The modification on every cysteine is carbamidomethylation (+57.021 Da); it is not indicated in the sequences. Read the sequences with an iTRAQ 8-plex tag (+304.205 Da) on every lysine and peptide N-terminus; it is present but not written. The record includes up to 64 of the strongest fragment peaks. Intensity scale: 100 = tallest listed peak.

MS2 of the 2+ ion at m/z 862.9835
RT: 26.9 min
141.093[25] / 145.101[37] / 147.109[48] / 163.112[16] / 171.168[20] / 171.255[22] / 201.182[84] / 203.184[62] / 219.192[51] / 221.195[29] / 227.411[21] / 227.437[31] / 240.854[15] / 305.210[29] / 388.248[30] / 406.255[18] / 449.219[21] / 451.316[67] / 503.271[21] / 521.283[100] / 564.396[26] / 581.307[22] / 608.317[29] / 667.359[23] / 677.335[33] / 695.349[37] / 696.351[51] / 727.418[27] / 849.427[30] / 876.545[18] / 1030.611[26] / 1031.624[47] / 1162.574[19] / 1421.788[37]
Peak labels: 451.32 (y1 +K); 564.40 (y2 +I); 876.55 (y5 +PSQ); 1030.61 (y7 +PG); 406.26 (b1 +T); 521.28 (b2 +D); 608.32 (b3 +S); 695.35 (b4 +S); 849.43 (b6 +PG); 503.27 (b2-H2O); 677.34 (b4-H2O); 305.21 (intact tag)
Candidates:
1) TDSSPGPSQIK (99%)
PTMs: only the fixed ones; Chemical formula: C60[13C]14H125N19[15N]2O25; Precursor error: -2.4 ppm; Share of listed intensity explained: 37%; Bonds covered: 7 of 10; Precursor neutral mass: 1723.952 Da

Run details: Sample from Capra hircus. Recorded for this sample: strain: Anhui white goat; material: ovary; itraq mix: prepubertal and pubertal ovaries. Cleavage enzyme: trypsin. These spectra were measured on Q Exactive HF.